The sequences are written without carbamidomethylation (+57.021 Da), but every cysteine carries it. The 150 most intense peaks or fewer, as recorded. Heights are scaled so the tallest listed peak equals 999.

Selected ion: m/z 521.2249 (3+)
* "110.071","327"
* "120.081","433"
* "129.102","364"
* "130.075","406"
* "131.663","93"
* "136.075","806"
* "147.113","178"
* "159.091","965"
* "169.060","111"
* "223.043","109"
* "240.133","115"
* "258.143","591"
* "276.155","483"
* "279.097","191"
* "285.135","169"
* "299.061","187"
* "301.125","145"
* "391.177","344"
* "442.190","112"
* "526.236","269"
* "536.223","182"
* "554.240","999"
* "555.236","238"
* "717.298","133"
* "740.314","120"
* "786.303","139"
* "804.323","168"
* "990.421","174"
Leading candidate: EGTFHYSWYDEK
Probability: 0.99
Modifications: none
Formula: C73H92N16O23
Calculated mass: 1560.6521 Da
Explained intensity: 83%
Cleavages seen: 6 of 11
Protein's organism: Streptococcus pneumoniae
Residues the ladder does not order: E1-H5, Y6-S7
Annotated peaks: 554.240: y4, 159.091: immonium W, 136.075: immonium Y, 258.143: y2-H2O, 276.155: y2, 120.081: immonium F, 129.102: y1-H2O, 391.177: y3, 110.071: immonium H, 555.236: y8-H2O^2, 279.097: int(YD), 536.223: y4-H2O, 147.113: y1, 990.421: y7, 285.135: int(FH), 804.323: b7-H2O, 301.125: int(HY), 717.298: b6-H2O, 740.314: y5, 169.060: b2-H2O

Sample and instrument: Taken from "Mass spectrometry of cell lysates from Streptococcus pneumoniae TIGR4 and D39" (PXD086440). The study covers Streptococcus pneumoniae TIGR4 and Streptococcus pneumoniae D39. The proteins underwent trypsin digestion. MS used: Q Exactive HF.